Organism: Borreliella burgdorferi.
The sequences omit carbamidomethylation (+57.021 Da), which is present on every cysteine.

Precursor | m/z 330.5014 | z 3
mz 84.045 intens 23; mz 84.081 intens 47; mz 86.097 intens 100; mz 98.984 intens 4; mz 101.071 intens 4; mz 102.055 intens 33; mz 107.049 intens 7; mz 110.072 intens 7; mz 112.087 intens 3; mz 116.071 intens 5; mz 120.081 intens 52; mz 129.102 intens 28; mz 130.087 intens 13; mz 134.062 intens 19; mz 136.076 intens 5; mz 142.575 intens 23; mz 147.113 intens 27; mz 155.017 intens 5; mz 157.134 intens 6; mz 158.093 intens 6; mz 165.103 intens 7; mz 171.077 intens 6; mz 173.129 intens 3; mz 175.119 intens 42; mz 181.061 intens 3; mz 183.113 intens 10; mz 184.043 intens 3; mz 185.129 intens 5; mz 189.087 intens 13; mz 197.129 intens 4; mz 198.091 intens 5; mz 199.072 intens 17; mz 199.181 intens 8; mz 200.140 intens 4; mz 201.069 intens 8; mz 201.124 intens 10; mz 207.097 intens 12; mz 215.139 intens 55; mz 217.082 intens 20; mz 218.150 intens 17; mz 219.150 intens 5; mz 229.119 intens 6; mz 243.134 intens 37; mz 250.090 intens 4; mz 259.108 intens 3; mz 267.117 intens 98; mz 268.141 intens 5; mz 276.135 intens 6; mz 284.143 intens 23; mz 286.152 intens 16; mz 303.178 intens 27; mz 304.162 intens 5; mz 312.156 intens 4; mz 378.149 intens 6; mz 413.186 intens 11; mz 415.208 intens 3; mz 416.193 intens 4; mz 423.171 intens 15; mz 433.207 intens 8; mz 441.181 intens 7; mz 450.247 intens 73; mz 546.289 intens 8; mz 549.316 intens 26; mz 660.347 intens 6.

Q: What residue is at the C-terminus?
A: Residue: arginine (R).

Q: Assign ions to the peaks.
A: 175.119: y1 | 303.178: y2 | 450.247: y3 | 158.093: y1-NH3 | 286.152: y2-NH3 | 433.207: y3-NH3 | 84.045: Imm-Q-NH3 | 86.097: Imm-L/I | 101.071: Imm-Q | 110.072: Imm-H | 112.087: Imm-R-NH3 | 120.081: Imm-F

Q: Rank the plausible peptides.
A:
* IW(+15.99)HSFQR: fairly high, 95%